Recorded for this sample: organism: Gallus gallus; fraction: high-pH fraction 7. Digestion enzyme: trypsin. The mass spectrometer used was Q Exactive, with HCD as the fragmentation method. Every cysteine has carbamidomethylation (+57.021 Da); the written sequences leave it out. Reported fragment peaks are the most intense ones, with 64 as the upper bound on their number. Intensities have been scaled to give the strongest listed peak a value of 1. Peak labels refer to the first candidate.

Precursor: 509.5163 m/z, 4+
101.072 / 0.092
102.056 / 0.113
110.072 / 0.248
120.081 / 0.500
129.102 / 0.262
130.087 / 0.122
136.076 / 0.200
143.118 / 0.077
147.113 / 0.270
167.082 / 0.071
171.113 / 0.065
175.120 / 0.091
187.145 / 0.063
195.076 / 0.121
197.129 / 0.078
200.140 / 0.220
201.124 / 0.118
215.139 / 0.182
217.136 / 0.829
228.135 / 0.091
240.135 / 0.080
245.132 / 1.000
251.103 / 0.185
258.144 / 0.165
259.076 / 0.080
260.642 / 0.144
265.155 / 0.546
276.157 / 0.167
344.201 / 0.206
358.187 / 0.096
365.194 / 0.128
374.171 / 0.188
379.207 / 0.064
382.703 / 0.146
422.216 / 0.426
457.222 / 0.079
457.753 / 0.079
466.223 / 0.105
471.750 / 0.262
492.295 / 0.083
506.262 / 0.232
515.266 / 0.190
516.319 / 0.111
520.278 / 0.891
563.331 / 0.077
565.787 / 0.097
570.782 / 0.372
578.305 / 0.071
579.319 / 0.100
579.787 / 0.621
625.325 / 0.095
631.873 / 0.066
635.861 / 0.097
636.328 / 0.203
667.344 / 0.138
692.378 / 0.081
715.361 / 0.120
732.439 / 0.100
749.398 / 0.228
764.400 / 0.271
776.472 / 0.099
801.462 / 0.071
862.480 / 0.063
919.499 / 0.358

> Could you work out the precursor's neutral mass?
That works out to 2034.036 Da: (m/z − 1.00728) × 4.

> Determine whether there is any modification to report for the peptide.
No, none.

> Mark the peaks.
y1 +K = 147.113, y2 +E = 276.157, y4 +PF = 520.278, y4++ = 260.642, y5 +F = 667.344, y6 +P = 764.400, y6++ = 382.703, b2 +NI = 228.135, b3 +H = 365.194, b6 +AAA = 578.305, b7 +H = 715.361, b7++ = 358.187, b8++ +Q = 422.216, b9++ +V = 471.750, b10++ +S = 515.266, b11++ +E = 579.787, b12++ +L = 636.328, y1-H2O = 129.102, y1-NH3 = 130.087, y2-H2O = 258.144, b5-H2O++ = 245.132, b10-H2O++ = 506.262, b11-H2O++ = 570.782, a2 = 200.140, int(PFE) = 374.171, imm Q = 101.072, imm E = 102.056, imm H = 110.072, imm F = 120.081

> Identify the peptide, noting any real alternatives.
NIHAAAHQVSELPFPFEK
Match confidence: 0.99

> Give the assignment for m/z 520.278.
m/z 520.278 is assigned as y4, that is, the last 4 residues (PFEK), charge 1+.

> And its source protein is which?
UTP14A small subunit processome component (UTP14A, A0A8V0YPS6, Gallus gallus), residues 686 to 703.

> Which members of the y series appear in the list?
y1, y2, y4, y5 and y6.